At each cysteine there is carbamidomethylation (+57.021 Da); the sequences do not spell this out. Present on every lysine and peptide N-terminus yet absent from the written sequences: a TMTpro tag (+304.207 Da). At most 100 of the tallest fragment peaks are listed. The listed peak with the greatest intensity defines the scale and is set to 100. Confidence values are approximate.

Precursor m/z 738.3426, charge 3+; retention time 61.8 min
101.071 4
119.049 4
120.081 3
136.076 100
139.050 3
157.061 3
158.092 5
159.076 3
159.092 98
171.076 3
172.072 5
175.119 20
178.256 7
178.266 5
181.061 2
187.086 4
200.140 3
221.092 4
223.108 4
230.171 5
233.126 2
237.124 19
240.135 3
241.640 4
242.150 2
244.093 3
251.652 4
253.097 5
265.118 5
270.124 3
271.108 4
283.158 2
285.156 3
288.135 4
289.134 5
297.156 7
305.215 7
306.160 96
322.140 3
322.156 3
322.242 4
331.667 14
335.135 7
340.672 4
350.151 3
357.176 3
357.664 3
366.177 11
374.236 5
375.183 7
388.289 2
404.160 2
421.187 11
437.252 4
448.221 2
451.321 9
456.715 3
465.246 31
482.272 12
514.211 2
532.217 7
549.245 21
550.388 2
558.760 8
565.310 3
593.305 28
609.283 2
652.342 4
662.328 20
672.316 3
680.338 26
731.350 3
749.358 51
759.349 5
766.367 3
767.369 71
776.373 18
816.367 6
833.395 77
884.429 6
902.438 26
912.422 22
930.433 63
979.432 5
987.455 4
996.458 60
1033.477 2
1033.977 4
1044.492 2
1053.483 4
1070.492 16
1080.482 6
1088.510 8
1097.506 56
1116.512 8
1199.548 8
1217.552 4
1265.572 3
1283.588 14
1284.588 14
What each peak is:
mz,ion
175.119,y1
306.160,y2
421.187,y3
549.245,y4
662.328,y5
331.667,y5(2+)
776.373,y6
833.395,y7
996.458,y8
1097.506,y9
1283.588,y10
465.246,b1
593.305,b2
680.338,b3
767.369,b4
930.433,b5
1116.512,b6
1217.552,b7
158.092,y1-NH3
289.134,y2-NH3
404.160,y3-NH3
532.217,y4-NH3
759.349,y6-NH3
816.367,y7-NH3
979.432,y8-NH3
1080.482,y9-NH3
1265.572,y10-H2O
749.358,b4-H2O
912.422,b5-H2O
1199.548,b7-H2O
437.252,a1
565.310,a2
652.342,a3
902.438,a5
1088.510,a6
172.072,int GN
221.092,int YG
237.124,int TY-CO
242.150,int IQ
244.093,int QD
265.118,int TY
270.124,int WT-H2O
285.156,int GNI
288.135,int WT
322.140,int TYG
322.156,int YW-CO
335.135,int YGN
350.151,int YW
357.176,int IQD
448.221,int YGNI
101.071,immonium Q
136.076,immonium Y
159.092,immonium W
305.215,intact tag
1284.588,y10 M+1
Best hit: CQSSYWTYGNIQDMR
Certainty: 99%
Molecular formula: C89[13C]7H142N24[15N]2O30S2
Calculated monoisotopic mass: 2212.0002 Da
Precursor mass error: +2.6 ppm
Explained intensity: 85%
Protein: Laminin subunit alpha-2 (Lama2, Q60675)
Species: Mus musculus
Neutral mass: 2212.006 Da
Order not fixed by the main ion series: none

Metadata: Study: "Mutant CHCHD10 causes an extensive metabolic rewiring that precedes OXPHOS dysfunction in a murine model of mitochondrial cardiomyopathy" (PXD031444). Sample species: Mus musculus. Proteins were digested with trypsin. Acquisition details: instrument Orbitrap Fusion Lumos, fragmentation HCD.